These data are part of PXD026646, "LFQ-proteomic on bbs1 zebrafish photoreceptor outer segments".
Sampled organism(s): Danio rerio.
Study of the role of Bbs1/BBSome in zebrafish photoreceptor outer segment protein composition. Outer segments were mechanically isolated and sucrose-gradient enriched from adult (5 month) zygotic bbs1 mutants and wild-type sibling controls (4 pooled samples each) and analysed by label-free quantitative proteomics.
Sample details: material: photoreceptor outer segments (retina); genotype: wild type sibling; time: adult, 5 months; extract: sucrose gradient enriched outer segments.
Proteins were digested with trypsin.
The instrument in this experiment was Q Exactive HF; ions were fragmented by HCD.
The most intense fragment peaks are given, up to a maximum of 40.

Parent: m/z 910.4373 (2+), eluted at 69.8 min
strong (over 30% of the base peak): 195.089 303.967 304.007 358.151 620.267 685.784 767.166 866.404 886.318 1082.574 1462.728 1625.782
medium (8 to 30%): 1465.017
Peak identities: 620.267 = y5, 866.404 = y7, 1462.728 = y13, 1625.782 = y14, 195.089 = b2, 358.151 = b3
Ranked matches: {"HGYPVIATDVFPESC(cam)K": "90%"}
Modified residues: carbamidomethylation on C15
Elemental formula: C82H122N20O25S
Calculated monoisotopic mass: 1818.8611 Da
Intensity explained: 52%
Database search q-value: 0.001
Protein's organism: Danio rerio
Order not shown by the fragments: H1-G2, P4-D9, V10-F11, P12-K16